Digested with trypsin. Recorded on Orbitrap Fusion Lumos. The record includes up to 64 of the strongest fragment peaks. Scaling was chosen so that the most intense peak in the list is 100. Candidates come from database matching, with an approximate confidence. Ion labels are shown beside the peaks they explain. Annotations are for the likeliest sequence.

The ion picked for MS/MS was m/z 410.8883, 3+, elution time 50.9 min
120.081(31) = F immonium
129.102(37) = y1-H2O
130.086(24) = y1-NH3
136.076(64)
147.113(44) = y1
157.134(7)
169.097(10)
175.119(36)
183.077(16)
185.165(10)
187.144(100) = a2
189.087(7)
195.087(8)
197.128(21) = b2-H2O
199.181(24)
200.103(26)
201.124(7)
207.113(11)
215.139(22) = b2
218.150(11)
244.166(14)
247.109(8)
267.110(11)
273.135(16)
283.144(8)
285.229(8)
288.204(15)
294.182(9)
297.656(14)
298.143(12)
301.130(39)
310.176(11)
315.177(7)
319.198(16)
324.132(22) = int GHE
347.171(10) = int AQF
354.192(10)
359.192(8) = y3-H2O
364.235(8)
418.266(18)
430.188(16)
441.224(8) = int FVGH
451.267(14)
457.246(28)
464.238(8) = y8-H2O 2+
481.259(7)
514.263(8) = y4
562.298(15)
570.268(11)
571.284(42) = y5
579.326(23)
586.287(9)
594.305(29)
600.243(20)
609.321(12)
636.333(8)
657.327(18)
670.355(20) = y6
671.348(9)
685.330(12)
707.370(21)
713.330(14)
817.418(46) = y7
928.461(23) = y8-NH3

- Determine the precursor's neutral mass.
  The value is 1229.643 Da, the product of (m/z − 1.00728) and 3.

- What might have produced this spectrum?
  - TIAQFVGHETK - 0.99

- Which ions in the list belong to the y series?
  y1, y4, y5, y6 and y7.